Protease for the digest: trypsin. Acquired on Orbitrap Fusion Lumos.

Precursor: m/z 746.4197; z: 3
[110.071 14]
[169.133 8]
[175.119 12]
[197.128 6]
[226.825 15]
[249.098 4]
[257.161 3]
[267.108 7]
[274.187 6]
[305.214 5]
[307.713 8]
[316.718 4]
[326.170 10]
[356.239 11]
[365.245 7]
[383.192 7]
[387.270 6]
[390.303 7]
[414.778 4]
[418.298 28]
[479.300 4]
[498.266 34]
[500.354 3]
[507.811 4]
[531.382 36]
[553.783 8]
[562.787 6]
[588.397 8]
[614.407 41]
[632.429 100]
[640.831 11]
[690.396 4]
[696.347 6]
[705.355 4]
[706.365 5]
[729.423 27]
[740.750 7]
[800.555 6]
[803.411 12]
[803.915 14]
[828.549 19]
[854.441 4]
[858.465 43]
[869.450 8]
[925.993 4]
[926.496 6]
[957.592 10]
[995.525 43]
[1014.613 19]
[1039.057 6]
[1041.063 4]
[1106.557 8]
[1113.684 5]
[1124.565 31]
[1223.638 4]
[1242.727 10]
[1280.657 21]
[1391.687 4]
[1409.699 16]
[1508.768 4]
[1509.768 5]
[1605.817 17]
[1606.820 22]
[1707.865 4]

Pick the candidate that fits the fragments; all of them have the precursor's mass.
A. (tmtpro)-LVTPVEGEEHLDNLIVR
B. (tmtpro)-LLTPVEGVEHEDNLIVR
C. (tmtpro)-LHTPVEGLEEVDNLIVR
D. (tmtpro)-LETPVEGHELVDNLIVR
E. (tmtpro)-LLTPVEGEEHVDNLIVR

B - (tmtpro)-LLTPVEGVEHEDNLIVR. b and y ions matched to peaks: 9 for A, 29 for B, 9 for C, 9 for D and 22 for E.

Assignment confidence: confident, 99%
Ion assignments: 110.071: imm(H) | 169.133: internal PV-28 | 175.119: y1 | 197.128: internal PV | 249.098: internal EH-18 | 257.161: y2-17 | 267.108: internal EH | 274.187: y2 | 305.214: cleaved tag | 326.170: internal PVE | 383.192: internal PVEG | 387.270: y3 | 390.303: a1 | 418.298: b1 | 498.266: y8^2+ | 500.354: y4 | 531.382: b2 | 553.783: y9-18^2+ | 562.787: y9^2+ | 632.429: b3 | 640.831: y11^2+ | 690.396: b10^2+ | 696.347: y12-18^2+ | 705.355: y12^2+ | 729.423: y6 | 740.750: p-17^3+ | 800.555: a5 | 803.411: y14^2+ | 803.915: y14^2+ isotope | 828.549: b5 | 858.465: y7 | 869.450: b13^2+ | 925.993: b14^2+ | 926.496: b14^2+ isotope | 957.592: b6 | 995.525: y8 | 1014.613: b7 | 1106.557: y9-18 | 1113.684: b8 | 1124.565: y9 | 1223.638: y10 | 1242.727: b9 | 1280.657: y11 | 1391.687: y12-18 | 1409.699: y12 | 1508.768: y13 | 1509.768: y13 isotope | 1605.817: y14 | 1606.820: y14 isotope